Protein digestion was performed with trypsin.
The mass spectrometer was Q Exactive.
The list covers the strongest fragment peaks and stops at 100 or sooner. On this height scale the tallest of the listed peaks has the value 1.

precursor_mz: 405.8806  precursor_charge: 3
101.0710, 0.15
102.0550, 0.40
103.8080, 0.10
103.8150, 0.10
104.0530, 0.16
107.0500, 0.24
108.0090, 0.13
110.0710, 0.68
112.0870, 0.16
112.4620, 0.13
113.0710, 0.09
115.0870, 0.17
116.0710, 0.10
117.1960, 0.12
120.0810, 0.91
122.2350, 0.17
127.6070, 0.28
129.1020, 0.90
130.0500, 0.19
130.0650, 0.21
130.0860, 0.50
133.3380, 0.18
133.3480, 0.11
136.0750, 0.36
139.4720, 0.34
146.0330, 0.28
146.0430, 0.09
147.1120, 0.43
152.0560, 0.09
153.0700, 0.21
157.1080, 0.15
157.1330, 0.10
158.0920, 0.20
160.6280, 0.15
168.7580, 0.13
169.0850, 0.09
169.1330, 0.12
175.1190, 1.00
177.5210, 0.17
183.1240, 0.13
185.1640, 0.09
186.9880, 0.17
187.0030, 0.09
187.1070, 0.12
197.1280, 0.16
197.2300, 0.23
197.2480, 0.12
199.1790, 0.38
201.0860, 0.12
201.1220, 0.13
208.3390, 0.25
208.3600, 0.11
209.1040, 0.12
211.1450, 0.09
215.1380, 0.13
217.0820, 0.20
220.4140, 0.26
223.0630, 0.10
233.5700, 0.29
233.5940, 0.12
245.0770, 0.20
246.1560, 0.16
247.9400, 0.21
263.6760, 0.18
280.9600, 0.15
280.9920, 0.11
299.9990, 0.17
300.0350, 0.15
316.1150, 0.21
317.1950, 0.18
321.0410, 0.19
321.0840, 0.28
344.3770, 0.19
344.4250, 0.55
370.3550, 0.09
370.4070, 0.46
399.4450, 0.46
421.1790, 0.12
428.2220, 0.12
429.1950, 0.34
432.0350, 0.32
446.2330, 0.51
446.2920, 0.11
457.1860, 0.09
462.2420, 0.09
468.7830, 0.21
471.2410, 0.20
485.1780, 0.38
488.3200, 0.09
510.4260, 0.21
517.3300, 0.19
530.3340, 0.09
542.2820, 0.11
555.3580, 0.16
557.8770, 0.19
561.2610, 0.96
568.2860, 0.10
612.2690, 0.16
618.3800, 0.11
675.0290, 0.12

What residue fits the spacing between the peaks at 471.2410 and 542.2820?
Difference 71.0410, in line with alanine (A) (residue mass 71.0371).

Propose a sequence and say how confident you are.
LIDEAIDEAAR
Est. probability: 99%
Other contenders: none in contention

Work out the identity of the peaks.
175.1190 y1, 561.2610 y5, 446.2330 y4, 102.0550 imm. E, 199.1790 a2, 158.0920 y1-NH3, 471.2410 b4, 317.1950 y3, 112.0870 imm. R-NH3, 246.1560 y2, 157.1080 y1-H2O, 428.2220 y4-H2O, 542.2820 b5

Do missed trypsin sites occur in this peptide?
Zero.